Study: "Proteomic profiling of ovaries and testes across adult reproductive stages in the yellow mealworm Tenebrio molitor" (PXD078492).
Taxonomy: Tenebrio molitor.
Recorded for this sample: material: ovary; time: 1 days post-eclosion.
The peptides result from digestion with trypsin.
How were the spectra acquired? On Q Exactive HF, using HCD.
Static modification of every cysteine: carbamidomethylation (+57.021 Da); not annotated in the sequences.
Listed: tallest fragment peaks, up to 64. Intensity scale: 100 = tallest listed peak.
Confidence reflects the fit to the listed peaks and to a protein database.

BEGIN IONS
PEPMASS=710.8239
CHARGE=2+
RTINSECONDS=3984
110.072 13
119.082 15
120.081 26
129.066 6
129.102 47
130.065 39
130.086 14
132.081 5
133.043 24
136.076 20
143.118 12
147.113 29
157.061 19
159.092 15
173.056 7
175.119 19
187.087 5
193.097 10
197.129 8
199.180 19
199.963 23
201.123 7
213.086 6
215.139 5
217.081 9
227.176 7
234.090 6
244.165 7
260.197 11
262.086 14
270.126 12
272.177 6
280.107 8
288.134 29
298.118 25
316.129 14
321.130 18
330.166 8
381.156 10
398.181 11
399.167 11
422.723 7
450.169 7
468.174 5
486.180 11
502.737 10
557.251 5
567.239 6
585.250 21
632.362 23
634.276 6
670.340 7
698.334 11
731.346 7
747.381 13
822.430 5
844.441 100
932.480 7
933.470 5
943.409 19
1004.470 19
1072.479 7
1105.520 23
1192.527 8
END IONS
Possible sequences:
1) EWTCPDGSEVIK, 99%
PTMs: only the fixed ones; Chemical formula: C61H93N15O22S; Calculated monoisotopic mass: 1419.6340 Da; Precursor error: -0.6 ppm; Cleavages seen: 7 of 11; Protein: VWFC domain-containing protein (GEV33_008239, A0A8J6LBP4); Organism: Tenebrio molitor; Precursor neutral mass: 1419.633 Da; Residues whose order the peaks leave open: E1-W2, G7-V10
Interpreted peaks:
y8: 844.44
y1-H2O: 129.10
y1: 147.11
a2: 288.13
b2-H2O: 298.12
immonium C(cam): 133.04
y6: 632.36
y10: 1105.52
internal PDGSEV: 585.25
y9: 1004.47
immonium W: 159.09
b2: 316.13
y1-NH3: 130.09
y7: 747.38
b3-H2O: 399.17
internal PDGSE: 486.18
y2: 260.20
y9^2: 502.74
y8^2: 422.72